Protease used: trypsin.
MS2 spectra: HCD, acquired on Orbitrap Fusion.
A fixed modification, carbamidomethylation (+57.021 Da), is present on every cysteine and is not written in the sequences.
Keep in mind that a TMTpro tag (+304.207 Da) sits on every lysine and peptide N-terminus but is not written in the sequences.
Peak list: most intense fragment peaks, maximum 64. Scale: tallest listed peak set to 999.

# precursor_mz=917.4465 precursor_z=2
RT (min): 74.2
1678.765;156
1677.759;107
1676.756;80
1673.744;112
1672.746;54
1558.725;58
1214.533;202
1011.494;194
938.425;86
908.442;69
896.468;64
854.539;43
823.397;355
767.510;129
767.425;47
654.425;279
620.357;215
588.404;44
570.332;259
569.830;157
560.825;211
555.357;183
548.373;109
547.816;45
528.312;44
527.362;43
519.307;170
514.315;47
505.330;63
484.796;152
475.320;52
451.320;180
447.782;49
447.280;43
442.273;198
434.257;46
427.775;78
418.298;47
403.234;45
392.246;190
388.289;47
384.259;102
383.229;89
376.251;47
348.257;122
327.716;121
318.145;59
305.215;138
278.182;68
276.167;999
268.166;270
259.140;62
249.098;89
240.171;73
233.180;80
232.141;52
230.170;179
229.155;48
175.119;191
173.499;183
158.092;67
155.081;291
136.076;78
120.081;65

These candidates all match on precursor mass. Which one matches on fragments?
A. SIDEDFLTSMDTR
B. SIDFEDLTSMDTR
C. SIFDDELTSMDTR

Result: B, SIDFEDLTSMDTR. Count of matched b and y ions: 9 for A, 12 for B and 8 for C.

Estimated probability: 99%
Matched peaks: 175.119 is y1, 276.167 is y2, 823.397 is y7, 938.425 is y8, 1214.533 is y10, 392.246 is b1, 505.330 is b2, 620.357 is b3, 767.425 is b4, 896.468 is b5, 1011.494 is b6, 1558.725 is b11, 158.092 is y1-NH3, 259.140 is y2-NH3, 908.442 is parent-H2O^2, 120.081 is F immonium, 305.215 is intact tag